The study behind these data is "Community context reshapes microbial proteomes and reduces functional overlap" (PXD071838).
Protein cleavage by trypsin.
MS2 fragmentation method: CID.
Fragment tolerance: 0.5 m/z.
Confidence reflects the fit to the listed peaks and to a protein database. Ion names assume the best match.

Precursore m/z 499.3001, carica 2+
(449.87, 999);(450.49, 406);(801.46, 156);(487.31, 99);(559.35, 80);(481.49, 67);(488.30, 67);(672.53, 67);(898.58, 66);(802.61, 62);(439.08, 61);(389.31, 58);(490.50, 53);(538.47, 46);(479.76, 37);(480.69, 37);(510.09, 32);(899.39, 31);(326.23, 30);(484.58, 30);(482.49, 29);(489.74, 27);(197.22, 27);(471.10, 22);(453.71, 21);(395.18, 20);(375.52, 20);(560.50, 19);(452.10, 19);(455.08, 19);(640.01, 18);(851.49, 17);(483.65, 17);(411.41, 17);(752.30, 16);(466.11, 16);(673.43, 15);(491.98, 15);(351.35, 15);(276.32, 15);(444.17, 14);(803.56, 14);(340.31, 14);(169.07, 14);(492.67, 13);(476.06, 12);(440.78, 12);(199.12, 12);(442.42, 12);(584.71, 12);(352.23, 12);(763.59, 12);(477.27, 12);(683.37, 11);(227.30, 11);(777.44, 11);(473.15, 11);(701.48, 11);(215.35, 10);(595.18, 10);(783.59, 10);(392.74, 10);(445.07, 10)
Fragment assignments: y3 (389.31) | y5 (559.35) | y6 (672.53) | y7 (801.46) | y8 (898.58) | y8²⁺ (449.87) | b2 (197.22) | b3 (326.23) | prec-H2O²⁺ (490.50) | y5 isotope (560.50) | y6 isotope (673.43) | y7 isotope (802.61) | y8 isotope (899.39)
Leading candidate: VPEIAVLEK (99%)
Mods: none; Calculated monoisotopic mass: 996.5855 Da; Error: +0.1 ppm; Bonds covered: 5 of 8; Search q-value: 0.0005; Taxon: Butyrivibrio fibrisolvens; Observed mass: 996.586 Da